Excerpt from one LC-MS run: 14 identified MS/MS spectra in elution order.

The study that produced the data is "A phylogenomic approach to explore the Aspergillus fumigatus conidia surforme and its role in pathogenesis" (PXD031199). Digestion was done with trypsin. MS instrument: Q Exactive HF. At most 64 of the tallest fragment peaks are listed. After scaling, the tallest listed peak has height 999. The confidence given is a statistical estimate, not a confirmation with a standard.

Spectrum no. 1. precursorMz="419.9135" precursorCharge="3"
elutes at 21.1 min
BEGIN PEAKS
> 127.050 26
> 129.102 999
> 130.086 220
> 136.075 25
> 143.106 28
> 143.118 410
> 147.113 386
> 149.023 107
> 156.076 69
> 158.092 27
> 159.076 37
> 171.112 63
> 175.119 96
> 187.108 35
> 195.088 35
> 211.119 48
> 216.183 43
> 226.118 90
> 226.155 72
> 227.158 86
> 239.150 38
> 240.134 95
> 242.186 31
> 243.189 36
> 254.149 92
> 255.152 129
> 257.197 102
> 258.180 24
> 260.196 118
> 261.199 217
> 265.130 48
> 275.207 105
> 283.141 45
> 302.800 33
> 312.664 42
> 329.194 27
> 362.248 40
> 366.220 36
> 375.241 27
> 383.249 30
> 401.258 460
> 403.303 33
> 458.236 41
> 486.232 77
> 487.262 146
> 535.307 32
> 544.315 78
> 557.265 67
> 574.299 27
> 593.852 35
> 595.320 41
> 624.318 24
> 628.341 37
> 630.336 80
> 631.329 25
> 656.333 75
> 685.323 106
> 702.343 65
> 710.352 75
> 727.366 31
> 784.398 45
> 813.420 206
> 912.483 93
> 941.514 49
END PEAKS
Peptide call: AVAREEAQKKK
Reliability: 99%
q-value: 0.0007; Residues whose order the peaks leave open: A3-E5
Identified fragments: 129.10 is y1-H2O, 143.12 is a2, 147.11 is y1, 130.09 is y1-NH3, 275.21 is y2, 257.20 is y2-H2O, 544.32 is y9++, 486.23 is int. AREE, 710.35 is b7-NH3, 656.33 is b6, 171.11 is b2, 628.34 is a6, 366.22 is y6++, 593.85 is y10++, 403.30 is y3, 535.31 is y9-H2O++, 727.37 is b7, 258.18 is y2-NH3

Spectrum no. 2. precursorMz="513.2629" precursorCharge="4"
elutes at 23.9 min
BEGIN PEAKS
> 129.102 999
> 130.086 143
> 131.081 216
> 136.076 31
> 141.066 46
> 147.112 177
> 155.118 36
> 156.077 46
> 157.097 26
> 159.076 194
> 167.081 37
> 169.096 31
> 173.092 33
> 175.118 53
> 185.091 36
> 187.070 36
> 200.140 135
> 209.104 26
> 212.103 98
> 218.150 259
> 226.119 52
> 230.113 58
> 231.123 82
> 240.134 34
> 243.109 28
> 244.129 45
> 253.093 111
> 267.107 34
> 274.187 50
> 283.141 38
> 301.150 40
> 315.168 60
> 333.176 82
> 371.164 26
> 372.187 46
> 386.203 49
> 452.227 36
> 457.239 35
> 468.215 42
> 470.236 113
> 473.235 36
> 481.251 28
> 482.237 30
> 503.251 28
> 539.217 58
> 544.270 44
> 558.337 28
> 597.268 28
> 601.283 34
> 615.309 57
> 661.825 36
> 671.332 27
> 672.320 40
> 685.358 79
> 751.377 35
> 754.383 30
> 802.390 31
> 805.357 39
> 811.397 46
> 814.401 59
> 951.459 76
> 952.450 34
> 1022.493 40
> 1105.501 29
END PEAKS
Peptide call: ASAAKDALGDKAHESKHDAK
Reliability: 99%
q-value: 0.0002; Protein match: Glucose-repressible gene protein (ALT_7230, A0AAN5YLY5); Position in protein: 42-61; Residues whose order the peaks leave open: A1-S2, G9-K11, S15-K16
Identified fragments: 129.10 is y1-H2O, 218.15 is y2, 131.08 is a2, 159.08 is b2, 147.11 is y1, 130.09 is y1-NH3, 200.14 is y2-H2O, 470.24 is y4, 253.09 is int. HD, 212.10 is b3-H2O, 333.18 is y3, 685.36 is y6, 951.46 is y8, 315.17 is y3-H2O, 814.40 is y7, 230.11 is b3, 615.31 is b7, 386.20 is int. AAKD, 141.07 is b2-H2O, 372.19 is int. GDKA, 811.40 is y15++, 244.13 is int. KD, 544.27 is b6, 301.15 is b4, 1022.49 is y9, 283.14 is b4-H2O, 661.83 is y12++, 452.23 is y4-H2O, 187.07 is int. DA, 267.11 is int. HE, 802.39 is y15-H2O++, 482.24 is int. HESK, 209.10 is int. AH

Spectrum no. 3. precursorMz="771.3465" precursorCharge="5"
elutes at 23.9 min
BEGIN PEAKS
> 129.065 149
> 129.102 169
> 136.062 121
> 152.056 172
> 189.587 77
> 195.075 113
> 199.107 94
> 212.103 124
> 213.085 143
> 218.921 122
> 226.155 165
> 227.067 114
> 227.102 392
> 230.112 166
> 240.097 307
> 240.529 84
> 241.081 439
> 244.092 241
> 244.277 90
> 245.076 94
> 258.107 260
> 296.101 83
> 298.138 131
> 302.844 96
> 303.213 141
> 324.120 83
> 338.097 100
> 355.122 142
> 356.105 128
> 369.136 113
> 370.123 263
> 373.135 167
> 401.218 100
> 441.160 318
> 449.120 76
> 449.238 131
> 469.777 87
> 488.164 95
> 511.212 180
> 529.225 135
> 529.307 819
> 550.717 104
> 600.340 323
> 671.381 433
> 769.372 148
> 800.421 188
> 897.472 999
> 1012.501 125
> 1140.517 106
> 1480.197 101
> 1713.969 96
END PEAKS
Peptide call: QEEAAPKQEQEREQGSEQEEQDEQDPEAAPERK
Reliability: 90%
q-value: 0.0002; Residues whose order the peaks leave open: Q1-E2, E3-A5, P6-Q24, P30-E31, R32-K33
Identified fragments: 897.47 is y8, 529.31 is y4, 241.08 is b2-NH3, 671.38 is y6, 227.10 is int. PE, 600.34 is y5, 441.16 is b4-NH3, 240.10 is b2-H2O, 370.12 is b3-NH3, 258.11 is b2, 244.09 is int. QD, 800.42 is y7, 511.21 is b5-H2O, 129.10 is y1-H2O, 373.14 is int. EQD, 230.11 is a2, 226.16 is int. PK, 213.09 is int. DP, 355.12 is int. EQD-H2O, 303.21 is y2, 529.23 is b5, 298.14 is int. PEA, 449.24 is y8++, 1012.50 is y9, 227.07 is int. DE-H2O, 369.14 is b3-H2O, 488.16 is int. DEQD, 199.11 is int. PE-CO, 245.08 is int. DE

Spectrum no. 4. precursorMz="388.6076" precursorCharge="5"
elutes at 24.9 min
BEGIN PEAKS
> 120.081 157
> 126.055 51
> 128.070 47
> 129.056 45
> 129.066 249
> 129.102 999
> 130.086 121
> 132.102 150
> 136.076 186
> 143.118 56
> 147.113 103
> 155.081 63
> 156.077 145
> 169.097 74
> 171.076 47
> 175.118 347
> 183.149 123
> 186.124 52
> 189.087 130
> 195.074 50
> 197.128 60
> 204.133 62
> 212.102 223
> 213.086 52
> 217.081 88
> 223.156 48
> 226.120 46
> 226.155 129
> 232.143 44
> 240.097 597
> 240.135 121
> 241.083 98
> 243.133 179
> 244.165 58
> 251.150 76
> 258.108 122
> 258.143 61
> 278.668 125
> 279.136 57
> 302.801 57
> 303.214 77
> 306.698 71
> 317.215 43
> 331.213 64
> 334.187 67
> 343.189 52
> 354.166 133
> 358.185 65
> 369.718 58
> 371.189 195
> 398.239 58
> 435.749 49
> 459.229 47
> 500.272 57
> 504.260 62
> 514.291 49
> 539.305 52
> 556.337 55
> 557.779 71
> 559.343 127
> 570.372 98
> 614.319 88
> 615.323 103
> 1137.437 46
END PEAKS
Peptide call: SNREKPLDEGKEPQRR
Reliability: 99%
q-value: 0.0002; Residues whose order the peaks leave open: S1-R3, E4-K5, G10-K11, P13-R15
Identified fragments: 175.12 is y1, 278.67 is y4++, 615.32 is b5, 614.32 is y10++, 557.78 is y9++, 334.19 is y5-H2O++, 358.19 is b3, 398.24 is y6-H2O++, 500.27 is y8++, 556.34 is y4, 539.31 is y4-NH3, 343.19 is y5++, 435.75 is y7++

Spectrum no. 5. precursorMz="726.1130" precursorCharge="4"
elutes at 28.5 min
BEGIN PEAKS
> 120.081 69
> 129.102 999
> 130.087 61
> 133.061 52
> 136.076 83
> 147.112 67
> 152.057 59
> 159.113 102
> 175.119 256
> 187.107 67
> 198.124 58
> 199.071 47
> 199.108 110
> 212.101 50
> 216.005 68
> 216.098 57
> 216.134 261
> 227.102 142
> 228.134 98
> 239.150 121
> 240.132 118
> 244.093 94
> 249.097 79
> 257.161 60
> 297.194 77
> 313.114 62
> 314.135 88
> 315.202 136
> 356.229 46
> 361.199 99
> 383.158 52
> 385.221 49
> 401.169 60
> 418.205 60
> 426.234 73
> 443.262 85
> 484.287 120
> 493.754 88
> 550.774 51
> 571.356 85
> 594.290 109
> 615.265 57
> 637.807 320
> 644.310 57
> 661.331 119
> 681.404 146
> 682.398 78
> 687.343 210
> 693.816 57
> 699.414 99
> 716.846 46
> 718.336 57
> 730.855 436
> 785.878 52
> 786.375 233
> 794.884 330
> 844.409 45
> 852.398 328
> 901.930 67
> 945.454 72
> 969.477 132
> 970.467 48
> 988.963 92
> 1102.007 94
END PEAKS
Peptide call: SKVQKQPESSVDQSVSSNPVESRNER
Reliability: 99%
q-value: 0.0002; Residues whose order the peaks leave open: S1-K2, P7-E8, P19-E21, S22-R23, N24-E25
Identified fragments: 730.86 is y13++, 794.88 is y14++, 852.40 is y15++, 637.81 is y11++, 216.13 is b2, 175.12 is y1, 786.38 is y14-NH3++, 687.34 is y12++, 681.40 is b6-H2O, 227.10 is int. PE, 315.20 is b3, 969.48 is y8-NH3, 484.29 is int. VQKQ, 661.33 is y5, 199.11 is b2-NH3, 594.29 is y10++, 159.11 is int. SV-CO, 699.41 is b6, 228.13 is int. VQ, 1102.01 is y20++, 244.09 is int. DQ, 988.96 is y18++, 493.75 is y8++, 314.14 is int. PES, 443.26 is b4, 571.36 is b5, 297.19 is b3-H2O, 426.23 is b4-NH3, 945.45 is y17++, 901.93 is y16++, 187.11 is int. SV, 257.16 is int. QK, 418.21 is y3, 401.17 is int. PESS, 198.12 is b2-H2O, 615.27 is int. PESSVD, 216.10 is int. QS, 644.31 is y5-NH3, 785.88 is y14-H2O++, 550.77 is y9++, 212.10 is int. NP, 385.22 is int. QKQ, 356.23 is int. KVQ

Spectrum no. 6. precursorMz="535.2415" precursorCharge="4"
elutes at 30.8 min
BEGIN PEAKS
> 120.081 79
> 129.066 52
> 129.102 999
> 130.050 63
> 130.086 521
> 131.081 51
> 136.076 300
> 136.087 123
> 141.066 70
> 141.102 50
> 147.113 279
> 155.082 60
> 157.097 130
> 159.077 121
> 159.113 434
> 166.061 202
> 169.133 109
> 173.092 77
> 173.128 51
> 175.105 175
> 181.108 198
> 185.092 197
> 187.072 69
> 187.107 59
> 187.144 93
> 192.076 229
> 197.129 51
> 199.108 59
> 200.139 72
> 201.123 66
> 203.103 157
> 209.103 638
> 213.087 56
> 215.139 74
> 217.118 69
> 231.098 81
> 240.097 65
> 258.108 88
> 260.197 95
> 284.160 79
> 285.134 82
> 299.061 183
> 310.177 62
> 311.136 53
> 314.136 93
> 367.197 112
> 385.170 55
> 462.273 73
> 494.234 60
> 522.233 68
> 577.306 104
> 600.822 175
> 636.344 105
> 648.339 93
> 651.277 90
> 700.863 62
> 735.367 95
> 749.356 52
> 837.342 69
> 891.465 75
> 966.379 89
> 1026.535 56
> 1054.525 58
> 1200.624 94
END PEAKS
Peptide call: AHPSEAHEGEEQTSADAMIK
Reliability: 90%
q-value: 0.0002; Residues whose order the peaks leave open: A1-H2, P3-E5, A6-T13, A17-M18
Identified fragments: 129.10 is y1-H2O, 209.10 is b2, 130.09 is y1-NH3, 147.11 is y1, 181.11 is a2, 577.31 is y5, 260.20 is y2, 735.37 is y7, 314.14 is int. PSE, 648.34 is y6, 651.28 is int. PSEAHE, 258.11 is int. ADA, 462.27 is y4, 522.23 is b5, 494.23 is a5, 385.17 is int. PSEA

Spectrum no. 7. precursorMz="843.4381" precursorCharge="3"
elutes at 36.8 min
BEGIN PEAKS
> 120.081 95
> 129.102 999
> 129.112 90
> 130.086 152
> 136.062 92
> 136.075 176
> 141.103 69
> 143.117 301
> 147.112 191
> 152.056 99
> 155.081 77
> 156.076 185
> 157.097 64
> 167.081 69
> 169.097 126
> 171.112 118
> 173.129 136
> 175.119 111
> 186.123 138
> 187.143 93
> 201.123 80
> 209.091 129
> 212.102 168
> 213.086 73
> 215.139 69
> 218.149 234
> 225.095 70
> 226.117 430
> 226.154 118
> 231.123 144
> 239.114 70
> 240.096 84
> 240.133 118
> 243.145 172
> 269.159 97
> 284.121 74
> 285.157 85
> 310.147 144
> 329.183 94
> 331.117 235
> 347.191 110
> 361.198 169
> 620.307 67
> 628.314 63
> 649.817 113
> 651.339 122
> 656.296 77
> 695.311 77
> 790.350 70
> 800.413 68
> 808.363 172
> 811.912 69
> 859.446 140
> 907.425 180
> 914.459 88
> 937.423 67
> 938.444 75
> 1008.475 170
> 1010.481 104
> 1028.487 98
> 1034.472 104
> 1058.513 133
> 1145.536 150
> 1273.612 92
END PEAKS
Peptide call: GINKGEQATEKVKHTVGSSTEEAK
Reliability: 90%
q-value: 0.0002; Protein match: LEA domain protein (ALT_1639, A0AAN5YR63); Position in protein: 64-87; Residues whose order the peaks leave open: G1-I2, G5-E10, K11-V12, G17-E21
Identified fragments: 129.10 is y1-H2O, 143.12 is a2, 218.15 is y2, 147.11 is y1, 907.43 is y9, 808.36 is y8, 1008.48 is y10, 130.09 is y1-NH3, 1145.54 is y11, 1058.51 is y20++, 171.11 is b2, 347.19 is y3, 1010.48 is b10-H2O, 1028.49 is b10, 329.18 is y3-H2O, 1273.61 is y12, 285.16 is b3, 201.12 is y2-NH3, 790.35 is y8-H2O, 628.31 is y12-H2O++

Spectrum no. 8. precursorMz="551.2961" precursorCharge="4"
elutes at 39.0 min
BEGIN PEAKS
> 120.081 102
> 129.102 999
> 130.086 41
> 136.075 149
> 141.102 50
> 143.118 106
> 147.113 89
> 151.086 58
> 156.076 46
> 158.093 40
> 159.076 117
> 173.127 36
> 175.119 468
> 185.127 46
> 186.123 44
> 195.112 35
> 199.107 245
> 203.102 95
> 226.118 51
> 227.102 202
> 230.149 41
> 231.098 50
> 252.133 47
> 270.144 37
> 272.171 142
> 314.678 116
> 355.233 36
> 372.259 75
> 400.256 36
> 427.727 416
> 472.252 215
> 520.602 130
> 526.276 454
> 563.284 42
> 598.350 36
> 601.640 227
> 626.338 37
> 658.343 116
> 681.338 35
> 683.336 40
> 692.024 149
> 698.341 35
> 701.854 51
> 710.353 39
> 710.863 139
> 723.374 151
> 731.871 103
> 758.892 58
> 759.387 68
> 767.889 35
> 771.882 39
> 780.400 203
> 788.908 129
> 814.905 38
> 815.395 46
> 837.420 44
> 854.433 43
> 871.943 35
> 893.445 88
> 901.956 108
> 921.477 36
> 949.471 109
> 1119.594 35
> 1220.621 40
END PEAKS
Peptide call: KTGLPEPPTRAAEPERPAER
Reliability: 90%
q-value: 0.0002; Protein match: Eukaryotic translation initiation factor 3 subunit A (TIF32, A0AAN4TEY9); Position in protein: 905-924; Residues whose order the peaks leave open: G3-L4, P5-E6, P7-R10, A11-E13, P14-E15, P17-E19
Identified fragments: 175.12 is y1, 526.28 is y14+++, 427.73 is y7++, 199.11 is int. PT, 601.64 is y16+++, 472.25 is y4, 780.40 is y14-NH3++, 227.10 is int. PE, 692.02 is y19+++, 788.91 is y14++, 159.08 is int. TG, 314.68 is y5++, 658.34 is y18+++, 901.96 is y16++, 731.87 is y13-NH3++, 893.45 is y16-NH3++, 372.26 is a4, 837.42 is y7-NH3, 563.28 is y10++, 230.15 is b2, 158.09 is y1-NH3, 270.14 is b3-NH3, 400.26 is b4, 195.11 is int. PP

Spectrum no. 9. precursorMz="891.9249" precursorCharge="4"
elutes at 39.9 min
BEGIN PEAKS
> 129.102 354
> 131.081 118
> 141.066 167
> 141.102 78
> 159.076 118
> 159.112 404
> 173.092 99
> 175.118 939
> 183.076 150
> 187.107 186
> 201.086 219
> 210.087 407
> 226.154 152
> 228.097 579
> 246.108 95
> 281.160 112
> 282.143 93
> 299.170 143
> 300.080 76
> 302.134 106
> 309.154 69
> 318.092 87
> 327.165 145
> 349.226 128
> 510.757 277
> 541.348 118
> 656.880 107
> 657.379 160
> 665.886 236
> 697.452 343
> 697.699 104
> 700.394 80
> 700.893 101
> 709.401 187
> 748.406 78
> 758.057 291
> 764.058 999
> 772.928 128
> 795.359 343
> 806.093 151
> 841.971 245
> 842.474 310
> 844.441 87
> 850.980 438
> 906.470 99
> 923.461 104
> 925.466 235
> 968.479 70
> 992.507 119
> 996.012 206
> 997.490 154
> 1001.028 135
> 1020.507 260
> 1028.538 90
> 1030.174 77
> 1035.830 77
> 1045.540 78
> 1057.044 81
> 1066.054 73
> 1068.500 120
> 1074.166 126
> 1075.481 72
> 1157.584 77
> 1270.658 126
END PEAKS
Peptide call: GTSVDDSEGADDSAKEGNEPSVSPPPARDGVPIRR
Reliability: 99%
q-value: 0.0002; Residues whose order the peaks leave open: G1-T2, G9-D11, S13-E16, G17-E19, P20-V22, P24-D29, G30-V31, P32-R34
Identified fragments: 175.12 is y1, 228.10 is b3-H2O, 850.98 is y16++, 159.11 is int. SV-CO, 697.45 is y6, 842.47 is y16-NH3++, 841.97 is y16-H2O++, 665.89 is y12++, 925.47 is y27+++, 709.40 is y13++, 187.11 is int. SV, 141.07 is b2-H2O, 657.38 is y12-NH3++, 997.49 is y29+++, 806.09 is y23+++, 327.17 is b4-H2O, 1001.03 is y19++, 349.23 is y6++, 1074.17 is y31+++, 992.51 is y19-NH3++, 131.08 is a2, 541.35 is y4, 159.08 is b2, 656.88 is y12-H2O++, 302.13 is int. SVD, 700.89 is y13-NH3++, 246.11 is b3, 282.14 is int. SPP, 844.44 is y24+++, 318.09 is int. DDS, 1057.04 is y20-NH3++, 700.39 is y13-H2O++, 1035.83 is y30+++, 300.08 is int. DDS-H2O, 968.48 is y28+++

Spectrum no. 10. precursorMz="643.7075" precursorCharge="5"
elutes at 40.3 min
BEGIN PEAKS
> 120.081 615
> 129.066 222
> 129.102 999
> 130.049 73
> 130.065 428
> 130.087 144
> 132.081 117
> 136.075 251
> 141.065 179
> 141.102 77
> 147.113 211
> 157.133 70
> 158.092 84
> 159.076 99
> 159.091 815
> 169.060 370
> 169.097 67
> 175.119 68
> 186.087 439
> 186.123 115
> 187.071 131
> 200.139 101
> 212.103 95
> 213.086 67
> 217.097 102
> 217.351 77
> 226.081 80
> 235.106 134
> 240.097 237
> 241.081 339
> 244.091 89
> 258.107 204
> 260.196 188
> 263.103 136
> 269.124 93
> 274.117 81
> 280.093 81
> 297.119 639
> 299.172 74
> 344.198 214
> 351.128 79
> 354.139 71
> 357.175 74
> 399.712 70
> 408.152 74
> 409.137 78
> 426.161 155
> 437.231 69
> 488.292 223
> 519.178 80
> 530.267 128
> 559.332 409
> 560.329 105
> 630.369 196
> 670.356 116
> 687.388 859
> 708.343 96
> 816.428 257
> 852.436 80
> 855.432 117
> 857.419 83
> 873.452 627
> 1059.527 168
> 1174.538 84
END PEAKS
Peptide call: EGQEQNASGKEQEAKGQLQDWGEGAANRAK
Reliability: 90%
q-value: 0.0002; Residues whose order the peaks leave open: E1-G2, Q3-Q17, L18-D20, N27-A29
Identified fragments: 129.10 is y1-H2O, 687.39 is y7, 159.09 is immonium W, 297.12 is b3-H2O, 873.45 is y9, 186.09 is int. GQ, 559.33 is y5, 169.06 is b2-H2O, 816.43 is y8, 240.10 is int. QE-H2O, 488.29 is y4, 129.07 is int. GA, 344.20 is y7++, 147.11 is y1, 258.11 is int. QE, 630.37 is y6, 1059.53 is y10, 426.16 is b4-H2O, 130.09 is y1-NH3, 187.07 is b2, 530.27 is y10++, 855.43 is y9-H2O, 670.36 is y7-NH3, 186.12 is int. GK, 200.14 is y2-H2O, 159.08 is a2, 708.34 is y13++, 244.09 is int. QD, 158.09 is int. GQ-CO, 299.17 is int. GQL, 357.18 is int. LQD, 399.71 is y8-H2O++, 437.23 is y9++

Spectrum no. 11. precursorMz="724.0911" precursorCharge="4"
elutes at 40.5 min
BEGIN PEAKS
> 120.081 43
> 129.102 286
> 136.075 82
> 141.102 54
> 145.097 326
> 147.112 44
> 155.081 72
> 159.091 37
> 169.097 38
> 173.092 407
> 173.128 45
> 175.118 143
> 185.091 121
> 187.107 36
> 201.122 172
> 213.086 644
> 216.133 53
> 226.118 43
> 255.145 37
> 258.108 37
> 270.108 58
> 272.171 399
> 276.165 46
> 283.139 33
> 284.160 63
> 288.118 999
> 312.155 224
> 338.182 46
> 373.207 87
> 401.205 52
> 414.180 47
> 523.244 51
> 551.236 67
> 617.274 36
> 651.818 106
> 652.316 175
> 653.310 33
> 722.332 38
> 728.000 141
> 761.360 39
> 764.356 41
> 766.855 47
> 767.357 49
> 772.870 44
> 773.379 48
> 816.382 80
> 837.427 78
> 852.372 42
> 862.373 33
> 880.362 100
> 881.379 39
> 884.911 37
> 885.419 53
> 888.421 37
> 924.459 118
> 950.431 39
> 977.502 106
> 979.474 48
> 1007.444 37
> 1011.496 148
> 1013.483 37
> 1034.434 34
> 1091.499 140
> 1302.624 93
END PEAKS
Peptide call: TADLPDVPAGGMHSGGGAPGHSSGKGGHEPR
Reliability: 99%
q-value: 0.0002; Residues whose order the peaks leave open: T1-A2, P5-V7, P8-A9, G15-A18, P19-H21, G24-K25, G26-E29
Identified fragments: 288.12 is b3, 213.09 is int. PD, 173.09 is b2, 272.17 is y2, 145.10 is a2, 312.16 is int. PDV, 652.32 is y6, 1011.50 is y10, 175.12 is y1, 728.00 is y24+++, 1091.50 is y24++, 185.09 is int. PD-CO, 924.46 is y9, 651.82 is y13++, 1302.62 is y13, 373.21 is a4, 816.38 is y18++, 837.43 is y8, 155.08 is b2-H2O, 551.24 is int. PAGGMH, 270.11 is b3-H2O, 141.10 is int. PA-CO, 885.42 is y19++ iso1, 401.21 is b4, 414.18 is int. PAGGM, 772.87 is y17++, 226.12 is int. PAG, 764.36 is y17-NH3++, 950.43 is y20++, 169.10 is int. PA, 884.91 is y19++, 1007.44 is y22++, 255.15 is y2-NH3, 283.14 is int. PAGG

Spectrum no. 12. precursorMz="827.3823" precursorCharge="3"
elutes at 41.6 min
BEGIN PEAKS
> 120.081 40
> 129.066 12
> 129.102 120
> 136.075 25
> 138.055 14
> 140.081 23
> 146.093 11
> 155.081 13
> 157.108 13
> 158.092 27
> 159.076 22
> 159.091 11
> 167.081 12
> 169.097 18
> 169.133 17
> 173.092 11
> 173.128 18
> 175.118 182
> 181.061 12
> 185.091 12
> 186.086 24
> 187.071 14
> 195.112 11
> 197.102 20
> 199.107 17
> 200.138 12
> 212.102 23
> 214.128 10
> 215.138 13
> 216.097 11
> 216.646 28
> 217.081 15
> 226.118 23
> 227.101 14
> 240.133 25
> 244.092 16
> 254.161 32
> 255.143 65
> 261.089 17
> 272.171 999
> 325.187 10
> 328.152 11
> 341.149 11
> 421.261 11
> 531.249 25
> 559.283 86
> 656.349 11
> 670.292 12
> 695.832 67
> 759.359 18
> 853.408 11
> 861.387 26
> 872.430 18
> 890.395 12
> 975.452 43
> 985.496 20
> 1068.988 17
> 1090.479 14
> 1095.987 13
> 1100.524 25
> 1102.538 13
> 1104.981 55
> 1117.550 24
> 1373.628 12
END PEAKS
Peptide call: GRTTTRSEIDTGDAMEIDGSDPR
Reliability: 90%
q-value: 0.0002; Residues whose order the peaks leave open: G1-R2, T4-D10, T11-D13, A14-E16, I17-D18, G19-D21
Identified fragments: 272.17 is y2, 175.12 is y1, 559.28 is b10++, 695.83 is b13++, 255.14 is y2-NH3, 1104.98 is b21++, 975.45 is b18++, 254.16 is y2-H2O, 158.09 is b3++, 861.39 is b16++, 1100.52 is b10-NH3, 531.25 is y5, 1117.55 is b10, 159.08 is int. TG, 985.50 is b9-NH3, 197.10 is b2-NH3, 872.43 is b8-NH3, 759.36 is y7, 261.09 is int. ME, 244.09 is int. GDA, 217.08 is int. SE, 187.07 is int. DA, 1090.48 is y10, 157.11 is y1-H2O, 1095.99 is b21-H2O++, 1373.63 is b13-NH3, 656.35 is b6-NH3, 214.13 is b2

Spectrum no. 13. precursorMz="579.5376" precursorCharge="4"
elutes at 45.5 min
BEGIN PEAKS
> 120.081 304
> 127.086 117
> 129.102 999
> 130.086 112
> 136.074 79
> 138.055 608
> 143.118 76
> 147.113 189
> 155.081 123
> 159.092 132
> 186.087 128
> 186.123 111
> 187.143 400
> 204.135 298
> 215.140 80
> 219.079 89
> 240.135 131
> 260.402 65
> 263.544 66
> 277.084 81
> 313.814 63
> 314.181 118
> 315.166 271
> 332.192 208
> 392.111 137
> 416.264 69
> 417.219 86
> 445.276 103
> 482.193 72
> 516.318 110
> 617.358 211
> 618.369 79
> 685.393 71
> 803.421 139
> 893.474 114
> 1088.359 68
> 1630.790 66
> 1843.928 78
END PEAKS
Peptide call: AM(ox)M(ox)EDLKGEKEKFETAIQGK
Reliability: 90%
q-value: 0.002; Protein match: Hydrophobic surface binding protein A-domain-containing protein (ALT_0314, A0AAN6BRX2); Position in protein: 127-146; Residues whose order the peaks leave open: A1-M2, M3-K12, F13-E14
Identified fragments: 129.10 is y1-H2O, 120.08 is immonium F, 204.14 is y2, 315.17 is y3-NH3, 617.36 is y6, 332.19 is y3, 147.11 is y1, 392.11 is int. M(ox)ED, 155.08 is b2-CH4SO, 314.18 is y3-H2O, 893.47 is y8, 130.09 is y1-NH3, 186.12 is y2-H2O, 516.32 is y5, 445.28 is y4, 219.08 is b2

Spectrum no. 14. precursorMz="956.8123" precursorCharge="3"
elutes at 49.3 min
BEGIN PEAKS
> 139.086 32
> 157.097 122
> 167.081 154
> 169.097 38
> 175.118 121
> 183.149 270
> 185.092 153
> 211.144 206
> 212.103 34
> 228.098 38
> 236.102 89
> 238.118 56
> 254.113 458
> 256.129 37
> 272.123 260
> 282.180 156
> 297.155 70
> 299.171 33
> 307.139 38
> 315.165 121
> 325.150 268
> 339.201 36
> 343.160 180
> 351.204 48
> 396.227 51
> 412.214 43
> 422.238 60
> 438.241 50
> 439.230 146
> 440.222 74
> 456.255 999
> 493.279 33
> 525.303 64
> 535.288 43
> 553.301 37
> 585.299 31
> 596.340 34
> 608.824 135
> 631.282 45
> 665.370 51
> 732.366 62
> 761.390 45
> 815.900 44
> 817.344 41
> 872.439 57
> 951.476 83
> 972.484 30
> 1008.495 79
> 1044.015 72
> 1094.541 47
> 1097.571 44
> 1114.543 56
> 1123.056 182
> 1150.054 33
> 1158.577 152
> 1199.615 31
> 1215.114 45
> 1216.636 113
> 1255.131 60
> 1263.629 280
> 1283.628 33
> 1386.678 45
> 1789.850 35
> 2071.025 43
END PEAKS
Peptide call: PSSAPLAGTANGTLNANDNITRFEPPSR
Reliability: 99%
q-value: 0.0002; Residues whose order the peaks leave open: P1-S2, G12-T13, N15-D18, N19-R22, P25-S27
Identified fragments: 456.26 is y4, 254.11 is b3-H2O, 1263.63 is y24++, 183.15 is int. PL-CO, 325.15 is b4-H2O, 272.12 is b3, 211.14 is int. PL, 1123.06 is y21++, 343.16 is b4, 282.18 is int. APL, 167.08 is b2-H2O, 185.09 is b2, 1158.58 is y22++, 439.23 is y4-NH3, 608.82 is y10++, 157.10 is a2, 175.12 is y1, 315.17 is a4, 1216.64 is y10, 951.48 is y17++, 1008.50 is y18++, 1044.02 is y19++, 525.30 is a6, 732.37 is y6, 1255.13 is y24-NH3++, 872.44 is y15++, 1114.54 is y21-NH3++, 238.12 is int. SAP-H2O, 438.24 is y4-H2O, 1094.54 is y20++, 1215.11 is y23++, 815.90 is y14++, 535.29 is b6-H2O, 169.10 is int. AP, 256.13 is int. SAP, 553.30 is b6, 339.20 is int. PLAG, 299.17 is int. LNA, 1150.05 is y22-NH3++, 585.30 is y5, 1199.62 is y10-NH3, 972.48 is y8-NH3
Likely also present: PRFDDADFGVEPAPPGAR, charge 2, m/z 957.46; its peaks: 631.28 is b5, 665.37 is y7, 817.34 is b7, 1097.57 is y11, 1283.63 is y13